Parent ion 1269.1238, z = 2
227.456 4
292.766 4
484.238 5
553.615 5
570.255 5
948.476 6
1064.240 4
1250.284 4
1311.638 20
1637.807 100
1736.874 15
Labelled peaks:
1311.638,y12
1637.807,y16
1736.874,y17 +V
570.255,b6-18
Peptide call: QEATSAAAAVPASAPASQQSPAC(cam)LPR
Conf.: low

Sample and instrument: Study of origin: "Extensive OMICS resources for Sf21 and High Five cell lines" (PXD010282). The study covers Spodoptera frugiperda and Trichoplusia ni. Sample details: strain: High Five; material: cells; extract: tryptic peptides, high pH reversed-phase prefractionated; method: MaxQuant Andromeda peak list, HCD FTMS. The digesting enzyme was trypsin. Multiply charged fragments may be listed at their singly charged m/z, since the data were charge-deconvoluted.